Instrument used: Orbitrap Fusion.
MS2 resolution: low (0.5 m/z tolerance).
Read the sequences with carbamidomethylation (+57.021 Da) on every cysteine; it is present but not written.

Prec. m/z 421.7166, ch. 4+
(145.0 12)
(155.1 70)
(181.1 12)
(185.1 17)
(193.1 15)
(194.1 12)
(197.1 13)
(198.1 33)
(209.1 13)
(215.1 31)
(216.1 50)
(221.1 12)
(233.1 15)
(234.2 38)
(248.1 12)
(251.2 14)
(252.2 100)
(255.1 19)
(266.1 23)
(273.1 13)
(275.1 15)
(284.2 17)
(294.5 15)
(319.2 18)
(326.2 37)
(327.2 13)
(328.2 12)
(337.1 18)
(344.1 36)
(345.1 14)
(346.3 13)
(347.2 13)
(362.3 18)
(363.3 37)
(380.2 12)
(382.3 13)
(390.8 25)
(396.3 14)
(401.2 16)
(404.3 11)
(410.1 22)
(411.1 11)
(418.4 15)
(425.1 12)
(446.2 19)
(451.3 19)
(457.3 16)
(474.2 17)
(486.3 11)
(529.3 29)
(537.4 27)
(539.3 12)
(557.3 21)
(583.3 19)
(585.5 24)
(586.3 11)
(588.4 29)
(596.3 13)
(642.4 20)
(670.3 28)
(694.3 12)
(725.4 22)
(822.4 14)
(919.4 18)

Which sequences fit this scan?
AGSQLGPGYQHHAQPK(+8.01) [99%]

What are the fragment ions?
155.1 (y1), 198.1 (b3-H2O), 216.1 (b3), 234.2 (y2-H2O), 252.2 (y2), 326.2 (b4-H2O or b8-H2O^2), 344.1 (b4), 380.2 (y3), 451.3 (y4), 457.3 (b5), 486.3 (a6), 537.4 (y9^2), 583.3 (a7), 588.4 (y5), 725.4 (y6)

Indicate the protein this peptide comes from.
Kinesin-like protein KIF23 (KIF23, Q02241), residues 941 to 956.

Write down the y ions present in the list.
y1, y2, y3, y4, y5, y6 and y9.

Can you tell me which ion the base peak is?
m/z: 252.2 | Ion: y2 | Description: the last 2 residues (PK), charge 1+